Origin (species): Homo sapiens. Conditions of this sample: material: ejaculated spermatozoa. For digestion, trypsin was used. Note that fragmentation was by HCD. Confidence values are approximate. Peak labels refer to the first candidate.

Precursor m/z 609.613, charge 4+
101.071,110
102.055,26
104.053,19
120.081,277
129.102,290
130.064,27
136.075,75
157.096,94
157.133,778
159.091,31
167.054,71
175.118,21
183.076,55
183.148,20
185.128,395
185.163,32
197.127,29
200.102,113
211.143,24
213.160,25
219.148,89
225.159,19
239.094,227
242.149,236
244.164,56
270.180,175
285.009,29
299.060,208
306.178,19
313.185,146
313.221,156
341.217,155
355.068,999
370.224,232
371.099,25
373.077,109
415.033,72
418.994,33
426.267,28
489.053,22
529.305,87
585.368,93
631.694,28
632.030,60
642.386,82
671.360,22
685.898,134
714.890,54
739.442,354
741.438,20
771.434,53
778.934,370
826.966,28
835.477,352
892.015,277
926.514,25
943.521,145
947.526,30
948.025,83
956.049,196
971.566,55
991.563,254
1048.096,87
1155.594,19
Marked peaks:
m/z 244.16: y2
m/z 529.31: y4
m/z 642.39: y5
m/z 739.44: y6
m/z 370.22: y6^2+
m/z 943.52: y8
m/z 685.90: y12^2+
m/z 778.93: y13^2+
m/z 835.48: y14^2+
m/z 892.02: y15^2+
m/z 956.05: y16^2+
m/z 991.56: y17^2+
m/z 1048.10: y18^2+
m/z 185.13: b2
m/z 242.15: b3
m/z 341.22: b4
m/z 129.10: y1-H2O
m/z 313.19: y5-NH3^2+
m/z 926.51: y8-NH3
m/z 826.97: y14-NH3^2+
m/z 947.53: y16-NH3^2+
m/z 157.13: a2
m/z 313.22: a4
m/z 157.10: int. GV
m/z 183.15: int. PL-CO
m/z 185.16: int. VL-CO
m/z 200.10: int. AQ
m/z 211.14: int. PL
m/z 213.16: int. VL
m/z 270.18: int. LGV
m/z 426.27: int. LAQL
m/z 101.07: Imm-Q
m/z 102.06: Imm-E
m/z 120.08: Imm-F
m/z 159.09: Imm-W
Proposed sequence: ALGVLAQLIWSRALGFPLERPK
Reliability: almost certain
Calculated monoisotopic mass: 2434.4213 Da
Backbone bonds with an ion: 14 of 21
From protein: Citrate synthase, mitochondrial (CS, O75390)
Residues: 429-450
Species: Homo sapiens
Order taken from the database: A1-L2, S11-L14, G15-F16, E19-R20, P21-K22